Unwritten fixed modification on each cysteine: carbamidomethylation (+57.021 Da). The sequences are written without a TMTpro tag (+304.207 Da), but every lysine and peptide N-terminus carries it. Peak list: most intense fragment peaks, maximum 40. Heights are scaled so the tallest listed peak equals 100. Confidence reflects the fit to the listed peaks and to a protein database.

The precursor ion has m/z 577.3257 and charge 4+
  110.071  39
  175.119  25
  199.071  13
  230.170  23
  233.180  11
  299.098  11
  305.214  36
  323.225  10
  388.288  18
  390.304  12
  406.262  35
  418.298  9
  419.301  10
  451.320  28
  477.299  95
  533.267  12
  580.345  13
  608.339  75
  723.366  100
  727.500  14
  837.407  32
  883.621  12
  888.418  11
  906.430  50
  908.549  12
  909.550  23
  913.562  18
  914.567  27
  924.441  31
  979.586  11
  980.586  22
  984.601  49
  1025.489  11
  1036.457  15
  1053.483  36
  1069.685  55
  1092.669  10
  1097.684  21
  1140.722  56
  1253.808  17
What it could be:
1) TAMDNSEIAGEKK	high, 99%
Molecular formula: C80[13C]21H171N19[15N]6O32S
Mass error: -1.4 ppm
Explained intensity: 63%
Backbone bonds with an ion: 11 of 12
Identified fragments:
305.214 → cleaved tag
406.262 → b1
451.320 → y1
477.299 → b2
580.345 → a3
608.339 → b3
723.366 → b4
837.407 → b5
883.621 → y2
906.430 → b6-18
924.441 → b6
1025.489 → a7
1036.457 → b7-17
1053.483 → b7
1069.685 → y4
1140.722 → y5
1253.808 → y6

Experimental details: The material is from Rattus norvegicus. Sample conditions: material: hippocampus; time: young adult (8 weeks old at start); tmt mix: ethanol gavage and water gavage rats; fraction: 24. The digesting enzyme was trypsin. The experiment used Q Exactive HF as its mass spectrometer.